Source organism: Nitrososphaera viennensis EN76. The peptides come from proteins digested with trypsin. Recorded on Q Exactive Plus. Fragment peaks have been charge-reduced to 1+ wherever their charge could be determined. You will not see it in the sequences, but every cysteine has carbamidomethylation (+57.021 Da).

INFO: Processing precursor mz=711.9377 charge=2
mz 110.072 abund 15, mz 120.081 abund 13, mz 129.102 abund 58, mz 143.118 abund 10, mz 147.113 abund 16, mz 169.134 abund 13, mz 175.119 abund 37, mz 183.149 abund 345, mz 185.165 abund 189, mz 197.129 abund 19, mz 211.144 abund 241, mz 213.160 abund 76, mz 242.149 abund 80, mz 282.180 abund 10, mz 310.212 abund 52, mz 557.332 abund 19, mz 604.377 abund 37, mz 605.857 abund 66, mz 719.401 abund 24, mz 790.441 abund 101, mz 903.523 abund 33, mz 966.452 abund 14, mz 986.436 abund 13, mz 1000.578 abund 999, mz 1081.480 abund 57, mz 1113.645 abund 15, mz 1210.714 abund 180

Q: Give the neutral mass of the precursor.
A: Evaluating 2 × (m/z − 1.00728) gives 1421.861 Da.

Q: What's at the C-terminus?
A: R = arginine.

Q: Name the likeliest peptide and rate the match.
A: LVPLPLADSTKIR 0.99

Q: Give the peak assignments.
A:
| m/z | ion |
|---|---|
| 169.13 | int. VP-CO |
| 175.12 | y1 |
| 183.15 | int. PL-CO |
| 185.17 | a2 |
| 197.13 | int. VP |
| 211.14 | int. PL |
| 213.16 | b2 |
| 282.18 | int. PLA |
| 310.21 | b3 |
| 557.33 | y10++ |
| 604.38 | y5 |
| 605.86 | y11++ |
| 719.40 | y6 |
| 790.44 | y7 |
| 903.52 | y8 |
| 1000.58 | y9 |
| 1210.71 | y11 |

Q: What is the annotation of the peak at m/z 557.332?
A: Peak m/z 557.332 -> y10++: the last 10 residues (LPLADSTKIR), charge 2+.

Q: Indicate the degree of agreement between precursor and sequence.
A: That is an error of +0.2 ppm, since the calculated m/z is 711.9376.

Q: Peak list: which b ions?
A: b2 and b3.

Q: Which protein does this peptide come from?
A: Putative 2-alkenal reductase (NVIE_011300, A0A060HP70), residues 167 to 179.